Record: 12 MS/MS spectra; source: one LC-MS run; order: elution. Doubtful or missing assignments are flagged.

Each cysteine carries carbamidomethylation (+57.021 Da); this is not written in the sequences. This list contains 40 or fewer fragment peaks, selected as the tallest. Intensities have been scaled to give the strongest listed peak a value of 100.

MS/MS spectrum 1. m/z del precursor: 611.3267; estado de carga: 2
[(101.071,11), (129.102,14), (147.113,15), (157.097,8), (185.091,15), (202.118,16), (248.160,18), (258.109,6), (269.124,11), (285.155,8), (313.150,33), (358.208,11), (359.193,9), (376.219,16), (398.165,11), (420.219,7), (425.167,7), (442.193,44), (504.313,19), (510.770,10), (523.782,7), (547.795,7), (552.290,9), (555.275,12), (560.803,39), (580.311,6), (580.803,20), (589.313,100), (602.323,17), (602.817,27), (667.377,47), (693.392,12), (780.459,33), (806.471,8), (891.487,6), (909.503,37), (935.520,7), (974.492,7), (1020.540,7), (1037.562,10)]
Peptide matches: {"[+26.0157]-TGQEIYKQTK": "strong"}
Error: -1.0 ppm
Intensity explained: 65%
Stretches of unproven order: none
Assignments: imm Q 101.071, y1-H2O 129.102, y1 147.113, a2 157.097, b2 185.091, y2 248.160, int. QE 258.109, a3 285.155, b3 313.150, y3-H2O 358.208, y3-NH3 359.193, y3 376.219, int. YKQ 420.219, b4-NH3 425.167, b4 442.193, y4 504.313, y8-NH3²⁺ 510.770, y9²⁺ 547.795, b5 555.275, p-H2O²⁺ 602.323, p-NH3²⁺ 602.817, y5 667.377, y6 780.459, y7-H2O 891.487, y7 909.503, b8 974.492, y8-NH3 1020.540, y8 1037.562

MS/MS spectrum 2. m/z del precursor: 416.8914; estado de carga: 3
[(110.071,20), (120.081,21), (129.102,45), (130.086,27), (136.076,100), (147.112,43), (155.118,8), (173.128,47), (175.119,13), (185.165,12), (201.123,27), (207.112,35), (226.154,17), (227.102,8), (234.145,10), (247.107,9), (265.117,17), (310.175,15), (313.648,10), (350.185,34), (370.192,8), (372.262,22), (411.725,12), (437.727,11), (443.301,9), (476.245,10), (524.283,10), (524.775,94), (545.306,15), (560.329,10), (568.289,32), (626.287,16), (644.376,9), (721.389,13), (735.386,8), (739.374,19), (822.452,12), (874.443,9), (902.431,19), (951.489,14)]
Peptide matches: {"LSPEQRN[+0.9840]LYK": "moderate", "LSPEQ[+0.9840]RNLYK": "very weak"}
Same sequence; the site is what is uncertain.
Assignments, assuming the first: y1-H2O 129.102, y1-NH3 130.086, imm Y 136.076, y1 147.112, a2 173.128, b2 201.123, int. PE 227.102, y2 310.175, y8³⁺ 350.185, y6²⁺ 411.725, y7²⁺ 476.245, y8²⁺ 524.775, y9²⁺ 568.289, int. PEQRN[+0.9840] 626.287, int. PEQRN[+0.9840]L 739.374, y6 822.452, y7 951.489

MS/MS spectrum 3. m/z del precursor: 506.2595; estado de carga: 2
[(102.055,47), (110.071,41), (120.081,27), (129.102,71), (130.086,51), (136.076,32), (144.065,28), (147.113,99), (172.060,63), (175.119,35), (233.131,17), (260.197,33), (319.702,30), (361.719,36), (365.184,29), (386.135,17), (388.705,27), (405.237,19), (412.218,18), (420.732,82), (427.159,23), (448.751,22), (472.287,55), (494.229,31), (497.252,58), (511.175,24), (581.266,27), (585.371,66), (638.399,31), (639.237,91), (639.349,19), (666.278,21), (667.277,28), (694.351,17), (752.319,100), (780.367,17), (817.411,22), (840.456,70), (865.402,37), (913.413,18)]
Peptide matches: {"[+42.0106]-ESDHQIIK": "strong"}
Error: +1.2 ppm
Intensity explained: 64%
Stretches of unproven order: S2-D3
Assignments: imm E 102.055, imm H 110.071, y1-H2O 129.102, y1-NH3 130.086, a1 144.065, y1 147.113, b1 172.060, y2 260.197, y5²⁺ 319.702, y7-NH3²⁺ 412.218, y7²⁺ 420.732, int. DHQI 494.229, p-H2O²⁺ 497.252, b4 511.175, y5 638.399, b5 639.237, b6 752.319, y7 840.456, b7 865.402

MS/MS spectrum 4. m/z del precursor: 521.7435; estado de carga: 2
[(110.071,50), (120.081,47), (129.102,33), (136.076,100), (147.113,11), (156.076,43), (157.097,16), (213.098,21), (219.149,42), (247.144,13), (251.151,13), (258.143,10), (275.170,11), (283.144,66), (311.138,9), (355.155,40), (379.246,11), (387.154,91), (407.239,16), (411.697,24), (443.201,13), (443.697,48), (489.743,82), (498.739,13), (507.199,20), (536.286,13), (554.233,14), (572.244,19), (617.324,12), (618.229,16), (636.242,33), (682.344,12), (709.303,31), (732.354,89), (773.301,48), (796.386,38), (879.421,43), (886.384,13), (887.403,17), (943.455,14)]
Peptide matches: {"GVIHEFM[+15.9949]GH": "very strong"}
Error: +2.2 ppm
Intensity explained: 60%
Stretches of unproven order: G1-V2, F6-M7
Assignments: imm H 110.071, imm F 120.081, a2 129.102, y1 156.076, b2 157.097, y2 213.098, int. IH 251.151, y6-CH4SO²⁺ 355.155, a4 379.246, y6²⁺ 387.154, b4 407.239, y7-CH4SO²⁺ 411.697, y4-CH4SO 443.201, y7²⁺ 443.697, p-CH4SO²⁺ 489.743, y4 507.199, b5 536.286, y5-CH4SO 572.244, y5-H2O 618.229, y5 636.242, y6-CH4SO 709.303, y6 773.301, y7 886.384, b8 887.403

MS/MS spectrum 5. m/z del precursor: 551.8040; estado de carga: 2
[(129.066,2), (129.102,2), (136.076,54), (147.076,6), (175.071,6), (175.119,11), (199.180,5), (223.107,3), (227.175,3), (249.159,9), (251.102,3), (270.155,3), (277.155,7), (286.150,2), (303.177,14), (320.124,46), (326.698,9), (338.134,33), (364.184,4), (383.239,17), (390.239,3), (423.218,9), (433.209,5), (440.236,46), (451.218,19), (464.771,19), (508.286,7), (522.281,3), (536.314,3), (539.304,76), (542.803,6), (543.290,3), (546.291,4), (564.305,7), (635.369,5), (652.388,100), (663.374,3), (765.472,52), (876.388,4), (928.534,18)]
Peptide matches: {"SSYLLVHQR": "very strong"}
Error: +0.3 ppm
Intensity explained: 99%
Stretches of unproven order: none
Assignments: imm Y 136.076, a2 147.076, b2 175.071, y1 175.119, int. LL-CO 199.180, int. SY-CO 223.107, int. LL 227.175, int. YL-CO 249.159, int. SY 251.102, y4²⁺ 270.155, int. YL 277.155, y2-NH3 286.150, y2 303.177, b3-H2O 320.124, y5²⁺ 326.698, b3 338.134, int. SYL 364.184, y6²⁺ 383.239, int. YLL 390.239, a4 423.218, b4-H2O 433.209, y3 440.236, b4 451.218, y7²⁺ 464.771, y8²⁺ 508.286, y4-NH3 522.281, a5 536.314, y4 539.304, p-H2O²⁺ 542.803, p-NH3²⁺ 543.290, b5-H2O 546.291, b5 564.305, a6 635.369, y5 652.388, b6 663.374, y6 765.472, y7 928.534

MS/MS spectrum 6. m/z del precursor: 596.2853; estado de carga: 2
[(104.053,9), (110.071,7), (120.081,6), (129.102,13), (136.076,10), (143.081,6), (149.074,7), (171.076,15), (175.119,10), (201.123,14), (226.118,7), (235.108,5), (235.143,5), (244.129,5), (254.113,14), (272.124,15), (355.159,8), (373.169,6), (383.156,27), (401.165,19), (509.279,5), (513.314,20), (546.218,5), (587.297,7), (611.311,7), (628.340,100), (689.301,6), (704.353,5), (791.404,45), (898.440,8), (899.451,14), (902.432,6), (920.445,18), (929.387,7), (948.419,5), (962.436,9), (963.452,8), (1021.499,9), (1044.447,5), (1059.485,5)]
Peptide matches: {"[+26.0157]-SGTEYPENLR": "strong"}
Error: -0.6 ppm
Intensity explained: 63%
Stretches of unproven order: S1-G2, P6-L9
Assignments: imm Y 136.076, a2 143.081, b2 171.076, y1 175.119, a3 244.129, b3-H2O 254.113, b3 272.124, a4 373.169, b4-H2O 383.156, b4 401.165, b5-H2O 546.218, y5-NH3 611.311, y5 628.340, y6 791.404, y7-H2O 902.432, y7 920.445, y8 1021.499

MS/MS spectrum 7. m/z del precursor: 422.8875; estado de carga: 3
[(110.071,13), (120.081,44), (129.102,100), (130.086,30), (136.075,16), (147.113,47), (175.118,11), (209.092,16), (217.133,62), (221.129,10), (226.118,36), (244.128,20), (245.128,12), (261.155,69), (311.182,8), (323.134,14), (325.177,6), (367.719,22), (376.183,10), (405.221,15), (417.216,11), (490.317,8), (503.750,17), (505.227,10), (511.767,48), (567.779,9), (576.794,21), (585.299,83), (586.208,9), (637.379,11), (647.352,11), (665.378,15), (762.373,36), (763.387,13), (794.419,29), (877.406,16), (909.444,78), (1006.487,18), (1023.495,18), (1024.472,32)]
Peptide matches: {"PFTRFIEDNK": "strong"}
Error: +0.2 ppm
Intensity explained: 59%
Stretches of unproven order: T3-F5
Assignments: imm F 120.081, y1-H2O 129.102, y1-NH3 130.086, y1 147.113, a2 217.133, y2-NH3 244.128, b2 245.128, y2 261.155, b5²⁺ 325.177, y3 376.183, int. FTR 405.221, p-NH3³⁺ 417.216, b8²⁺ 503.750, y4 505.227, y8²⁺ 511.767, y9-NH3²⁺ 576.794, y9²⁺ 585.299, b8 1006.487

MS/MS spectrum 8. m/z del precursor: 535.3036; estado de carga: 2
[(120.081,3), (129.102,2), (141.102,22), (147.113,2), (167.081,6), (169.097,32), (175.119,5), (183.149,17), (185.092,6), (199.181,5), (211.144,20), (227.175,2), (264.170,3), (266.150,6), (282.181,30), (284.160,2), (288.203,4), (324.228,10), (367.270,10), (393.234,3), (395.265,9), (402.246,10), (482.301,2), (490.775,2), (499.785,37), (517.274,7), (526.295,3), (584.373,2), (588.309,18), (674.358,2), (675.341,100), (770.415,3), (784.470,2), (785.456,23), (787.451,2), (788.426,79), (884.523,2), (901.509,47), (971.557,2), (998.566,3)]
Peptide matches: {"APLLSAN[+0.9840]NLR": "strong"}
Error: -0.1 ppm
Intensity explained: 88%
Stretches of unproven order: none
Assignments: a2 141.102, b2 169.097, y1 175.119, int. PL-CO 183.149, int. LL-CO 199.181, int. PL 211.144, int. LL 227.175, b3-H2O 264.170, b3 282.181, y2 288.203, int. PLL 324.228, a4 367.270, b4 395.265, y3 402.246, b5 482.301, y9-H2O²⁺ 490.775, y9²⁺ 499.785, y4 517.274, p-H2O²⁺ 526.295, y5 588.309, y6 675.341, y7-H2O 770.415, y7 788.426, y8 901.509, y9 998.566

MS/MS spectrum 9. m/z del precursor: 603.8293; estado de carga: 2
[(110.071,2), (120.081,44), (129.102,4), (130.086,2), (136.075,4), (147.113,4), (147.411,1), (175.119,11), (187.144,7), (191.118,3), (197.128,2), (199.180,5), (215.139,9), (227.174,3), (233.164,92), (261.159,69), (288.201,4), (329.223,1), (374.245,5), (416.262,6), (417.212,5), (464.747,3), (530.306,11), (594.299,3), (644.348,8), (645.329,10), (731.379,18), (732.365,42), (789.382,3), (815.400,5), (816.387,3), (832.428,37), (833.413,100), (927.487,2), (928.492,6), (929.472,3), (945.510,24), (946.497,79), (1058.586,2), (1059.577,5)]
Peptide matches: {"FLITSN[+0.9840]NQLR": "strong", "FLITSNN[+0.9840]QLR": "very weak"}
Same sequence; the site is what is uncertain.
Error: +3.0 ppm
Intensity explained: 82%
Stretches of unproven order: none
Assignments, assuming the first: imm F 120.081, y1 175.119, int. IT-CO 187.144, int. IT-H2O 197.128, int. LI-CO 199.180, int. IT 215.139, int. LI 227.174, a2 233.164, b2 261.159, y2 288.201, b3 374.245, y3 416.262, y7²⁺ 417.212, y8-H2O²⁺ 464.747, y4 530.306, y5 645.329, y6 732.365, y7-H2O 815.400, y7-NH3 816.387, y7 833.413, y8-H2O 928.492, y8-NH3 929.472, y8 946.497, y9 1059.577

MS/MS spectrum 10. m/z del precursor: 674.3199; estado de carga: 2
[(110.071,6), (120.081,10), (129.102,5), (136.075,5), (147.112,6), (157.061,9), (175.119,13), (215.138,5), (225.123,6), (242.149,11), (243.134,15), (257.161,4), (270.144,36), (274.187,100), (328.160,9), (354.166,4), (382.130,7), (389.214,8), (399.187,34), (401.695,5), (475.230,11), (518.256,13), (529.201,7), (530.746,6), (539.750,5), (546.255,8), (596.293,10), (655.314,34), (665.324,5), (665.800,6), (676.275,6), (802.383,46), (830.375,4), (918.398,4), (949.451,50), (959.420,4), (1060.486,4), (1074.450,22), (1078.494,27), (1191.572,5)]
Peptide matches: {"[+42.0106]-NLEFFHEDVR": "strong"}
Error: -0.2 ppm
Intensity explained: 94%
Stretches of unproven order: none
Assignments: imm H 110.071, imm F 120.081, b1 157.061, y1 175.119, int. LE-CO 215.138, int. LE-H2O 225.123, a2 242.149, int. LE 243.134, y2-NH3 257.161, b2 270.144, y2 274.187, y5²⁺ 328.160, int. HED 382.130, y3 389.214, b3 399.187, y6²⁺ 401.695, y7²⁺ 475.230, y4 518.256, int. FHED 529.201, y8-H2O²⁺ 530.746, y8²⁺ 539.750, b4 546.255, y9²⁺ 596.293, y5 655.314, p-NH3²⁺ 665.800, y6 802.383, b6 830.375, y7 949.451, b7 959.420, y8-H2O 1060.486, b8 1074.450, y8 1078.494, y9 1191.572

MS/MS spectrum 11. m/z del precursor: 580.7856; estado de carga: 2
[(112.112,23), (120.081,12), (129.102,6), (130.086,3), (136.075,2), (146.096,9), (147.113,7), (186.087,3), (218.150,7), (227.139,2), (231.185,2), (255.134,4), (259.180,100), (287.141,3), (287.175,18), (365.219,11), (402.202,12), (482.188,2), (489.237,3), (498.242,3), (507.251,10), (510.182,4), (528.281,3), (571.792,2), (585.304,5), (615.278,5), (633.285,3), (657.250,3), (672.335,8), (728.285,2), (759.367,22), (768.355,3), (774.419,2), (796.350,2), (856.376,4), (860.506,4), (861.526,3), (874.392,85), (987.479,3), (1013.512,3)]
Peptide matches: {"[+26.0157]-FLDSSGYFAK": "moderate"}
Assignments: imm F 120.081, y1-H2O 129.102, y1-NH3 130.086, imm Y 136.075, a1 146.096, y1 147.113, y2 218.150, a2 259.180, b2 287.175, y3 365.219, b3 402.202, b4 489.237, y4 528.281, y5 585.304, b6-H2O 615.278, b6 633.285, y6 672.335, y7 759.367, a7 768.355, b7 796.350, y8-H2O 856.376, y8 874.392, y9 987.479

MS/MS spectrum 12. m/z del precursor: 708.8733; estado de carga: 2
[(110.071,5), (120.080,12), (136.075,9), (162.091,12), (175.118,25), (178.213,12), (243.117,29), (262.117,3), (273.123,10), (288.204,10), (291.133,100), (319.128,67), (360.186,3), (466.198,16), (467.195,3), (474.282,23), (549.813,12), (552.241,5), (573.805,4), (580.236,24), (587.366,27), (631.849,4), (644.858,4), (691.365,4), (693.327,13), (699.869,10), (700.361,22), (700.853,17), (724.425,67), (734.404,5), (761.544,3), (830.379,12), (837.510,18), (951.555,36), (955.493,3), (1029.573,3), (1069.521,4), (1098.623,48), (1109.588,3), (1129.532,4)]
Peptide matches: {"[+26.0157]-EYFNIHLWLR": "strong"}
Error: -2.1 ppm
Intensity explained: 85%
Stretches of unproven order: E1-Y2
Assignments: imm H 110.071, imm F 120.080, imm Y 136.075, y1 175.118, int. FN 262.117, y2 288.204, a2 291.133, b2 319.128, b3 466.198, b3 M+1 467.195, y3 474.282, y8²⁺ 549.813, a4 552.241, b4 580.236, y4 587.366, b5 693.327, p-H2O²⁺ 699.869, p-NH3²⁺ 700.361, p-NH3²⁺ M+1 700.853, y5 724.425, b6 830.379, y6 837.510, y7 951.555, y8 1098.623, b8 1129.532

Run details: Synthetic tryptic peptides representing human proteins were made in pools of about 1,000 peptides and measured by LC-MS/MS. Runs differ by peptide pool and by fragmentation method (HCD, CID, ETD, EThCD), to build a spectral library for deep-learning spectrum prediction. The sample: run type: standard; material: synthetic tryptic peptide pool. MS instrument: Orbitrap Fusion ETD | fragmentation: HCD. Origin: chemical peptide synthesis.